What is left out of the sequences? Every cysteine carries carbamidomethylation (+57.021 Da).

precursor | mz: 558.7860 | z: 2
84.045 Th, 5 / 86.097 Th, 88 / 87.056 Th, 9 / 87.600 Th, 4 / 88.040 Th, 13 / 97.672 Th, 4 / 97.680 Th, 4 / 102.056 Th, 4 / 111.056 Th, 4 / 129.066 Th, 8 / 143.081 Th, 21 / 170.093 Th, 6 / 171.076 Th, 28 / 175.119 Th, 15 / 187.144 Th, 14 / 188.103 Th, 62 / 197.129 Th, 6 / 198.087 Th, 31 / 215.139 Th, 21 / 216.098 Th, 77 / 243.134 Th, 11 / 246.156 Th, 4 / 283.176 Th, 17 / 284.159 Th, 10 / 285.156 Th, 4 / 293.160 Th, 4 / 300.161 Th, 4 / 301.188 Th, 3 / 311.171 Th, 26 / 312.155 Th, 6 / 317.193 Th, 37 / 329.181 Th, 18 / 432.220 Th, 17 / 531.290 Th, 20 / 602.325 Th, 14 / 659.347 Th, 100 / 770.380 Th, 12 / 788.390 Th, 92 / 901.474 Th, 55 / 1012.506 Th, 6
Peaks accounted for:
| m/z | ion |
|---|---|
| 175.119 | y1+ +R |
| 246.156 | y2+ +A |
| 317.193 | y3+ +A |
| 432.220 | y4+ +D |
| 531.290 | y5+ +V |
| 602.325 | y6+ +A |
| 659.347 | y7+ +G |
| 788.390 | y8+ +E |
| 901.474 | y9+ +L |
| 216.098 | b2+ +NT |
| 329.181 | b3+ +L |
| 770.380 | y8-H2O+ |
| 198.087 | b2-H2O+ |
| 311.171 | b3-H2O+ |
| 312.155 | b3-NH3+ |
| 87.056 | a1+ |
| 188.103 | a2+ |
| 301.188 | a3+ |
| 129.066 | internal-GA |
| 143.081 | internal-AA |
| 187.144 | internal-TL-CO |
| 197.129 | internal-TL-H2O |
| 215.139 | internal-TL |
| 243.134 | internal-LE |
| 84.045 | immonium E-H2O |
| 86.097 | immonium L/I |
| 88.040 | immonium D |
| 102.056 | immonium E |
Possible peptides:
- NTLEGAVDAAR (99%)
Calculated monoisotopic mass: 1115.5571 Da; Bond coverage: 9 of 10; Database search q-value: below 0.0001; Source protein: Uncharacterized protein (LtaPh_2316300, A0A640KGG8); Species: Leishmania tarentolae; Measured neutral mass: 1115.557 Da; Stretches of unproven order: N1-T2

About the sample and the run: Species in the dataset: Leishmania tarentolae and Trypanosoma cruzi cruzi. Proteins were cut into peptides with trypsin. Fragmentation by HCD; spectra measured on Q Exactive.